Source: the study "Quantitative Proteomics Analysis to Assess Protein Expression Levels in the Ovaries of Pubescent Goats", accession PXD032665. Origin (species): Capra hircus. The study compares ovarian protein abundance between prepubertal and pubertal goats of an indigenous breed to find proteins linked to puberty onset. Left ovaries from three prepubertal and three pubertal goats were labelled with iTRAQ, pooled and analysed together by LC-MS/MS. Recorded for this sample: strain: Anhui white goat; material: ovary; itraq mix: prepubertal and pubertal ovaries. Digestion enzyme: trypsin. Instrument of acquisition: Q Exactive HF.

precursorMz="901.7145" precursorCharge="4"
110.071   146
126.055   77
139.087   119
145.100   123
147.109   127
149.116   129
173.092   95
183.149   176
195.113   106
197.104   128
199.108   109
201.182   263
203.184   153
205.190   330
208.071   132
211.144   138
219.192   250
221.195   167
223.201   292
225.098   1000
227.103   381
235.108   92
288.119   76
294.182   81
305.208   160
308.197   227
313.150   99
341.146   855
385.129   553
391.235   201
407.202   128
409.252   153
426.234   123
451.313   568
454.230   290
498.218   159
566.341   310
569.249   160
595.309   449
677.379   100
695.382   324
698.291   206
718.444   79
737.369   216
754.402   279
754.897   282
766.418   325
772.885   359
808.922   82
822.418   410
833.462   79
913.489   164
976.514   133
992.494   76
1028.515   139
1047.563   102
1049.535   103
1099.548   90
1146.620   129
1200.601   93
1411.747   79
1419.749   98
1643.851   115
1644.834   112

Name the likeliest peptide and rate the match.
SHC(cam)IAEIDK(itraq8)DAVPENLPPLTADFAEDK(itraq8)
Confidence: very high, 99%

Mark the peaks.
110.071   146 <imm(H)>
126.055   77 <unknown>
139.087   119 <unknown>
145.100   123 <unknown>
147.109   127 <unknown>
149.116   129 <unknown>
173.092   95 <internal TA>
183.149   176 <internal LP-CO>
195.113   106 <internal PP>
197.104   128 <a2>
199.108   109 <internal PE-CO>
201.182   263 <unknown>
203.184   153 <unknown>
205.190   330 <unknown>
208.071   132 <unknown>
211.144   138 <internal LP>
219.192   250 <unknown>
221.195   167 <unknown>
223.201   292 <unknown>
225.098   1000 <b2>
227.103   381 <internal PE>
235.108   92 <unknown>
288.119   76 <internal TAD>
294.182   81 <unknown>
305.208   160 <unknown>
308.197   227 <internal LPP>
313.150   99 <unknown>
341.146   855 <internal PEN>
385.129   553 <b3>
391.235   201 <unknown>
407.202   128 <unknown>
409.252   153 <unknown>
426.234   123 <unknown>
451.313   568 <y1>
454.230   290 <internal PENL>
498.218   159 <b4>
566.341   310 <y2>
569.249   160 <b5>
595.309   449 <internal PPLTAD>
677.379   100 <y3-H2O>
695.382   324 <y3>
698.291   206 <b6>
718.444   79 <unknown>
737.369   216 <b10²⁺>
754.402   279 <y11²⁺>
754.897   282 <y11²⁺+i>
766.418   325 <y4>
772.885   359 <b11²⁺>
808.922   82 <unknown>
822.418   410 <b12²⁺>
833.462   79 <unknown>
913.489   164 <y5>
976.514   133 <unknown>
992.494   76 <b15²⁺>
1028.515   139 <y6>
1047.563   102 <unknown>
1049.535   103 <unknown>
1099.548   90 <y7>
1146.620   129 <unknown>
1200.601   93 <y8>
1411.747   79 <unknown>
1419.749   98 <unknown>
1643.851   115 <b12>
1644.834   112 <unknown>

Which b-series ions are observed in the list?
b2, b3, b4, b5, b6, b10, b11, b12 and b15.

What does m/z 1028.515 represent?
m/z 1028.515, ion y6, the last 6 residues (DFAEDK), charge 1+.

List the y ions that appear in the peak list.
y1, y2, y3, y4, y5, y6, y7, y8 and y11.